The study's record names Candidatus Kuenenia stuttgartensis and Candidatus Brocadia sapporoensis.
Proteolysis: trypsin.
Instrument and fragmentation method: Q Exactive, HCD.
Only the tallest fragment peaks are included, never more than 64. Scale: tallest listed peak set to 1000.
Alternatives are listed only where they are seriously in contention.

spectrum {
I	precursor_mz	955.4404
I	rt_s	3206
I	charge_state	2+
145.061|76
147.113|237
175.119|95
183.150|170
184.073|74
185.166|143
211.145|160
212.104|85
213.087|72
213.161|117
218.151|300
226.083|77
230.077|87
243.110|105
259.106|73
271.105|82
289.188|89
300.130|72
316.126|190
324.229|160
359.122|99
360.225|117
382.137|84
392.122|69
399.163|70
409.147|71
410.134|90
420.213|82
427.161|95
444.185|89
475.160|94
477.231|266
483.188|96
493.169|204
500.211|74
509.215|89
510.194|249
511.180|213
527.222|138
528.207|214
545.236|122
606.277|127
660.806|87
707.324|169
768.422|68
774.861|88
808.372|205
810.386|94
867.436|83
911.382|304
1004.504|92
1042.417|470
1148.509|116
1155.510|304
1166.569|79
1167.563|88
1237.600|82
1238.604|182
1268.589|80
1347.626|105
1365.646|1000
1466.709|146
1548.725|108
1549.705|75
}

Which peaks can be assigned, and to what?
147.11 y1 +K, 218.15 y2 +A, 420.21 y4 +SD, 477.23 y5 +G, 606.28 y6 +E, 707.32 y7 +T, 808.37 y8 +T, 911.38 y9 +C, 1042.42 y10 +M, 1155.51 y11 +I, 1268.59 y12 +I, 1365.65 y13 +P, 1466.71 y14 +T, 145.06 b2 +GS, 316.13 b4 +GN, 444.19 b5 +Q, 545.24 b6 +T, 1347.63 y13-H2O, 184.07 b3-H2O, 427.16 b5-NH3, 527.22 b6-H2O, 528.21 b6-NH3, 183.15 int(PI-CO), 211.15 int(PI), 243.11 int(NQ), 259.11 int(SGN), 300.13 int(GNQ), 324.23 int(PII)

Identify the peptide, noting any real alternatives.
GSGNQTPIIMCTTEGSDAK
Confidence in the match: very high, 99%

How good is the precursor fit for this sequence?
The theoretical m/z is 955.4351, which gives an error of +5.5 ppm.

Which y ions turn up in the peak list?
y1, y2, y4, y5, y6, y7, y8, y9, y10, y11, y12, y13 and y14.

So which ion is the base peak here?
The peak at m/z 1365.646 is y13: the last 13 residues (PIIMCTTEGSDAK), charge 1+.

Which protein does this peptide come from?
Chemotaxis protein CheY-like protein (cheY, Q1PXM5, Kuenenia stuttgartiensis), residues 73 to 91.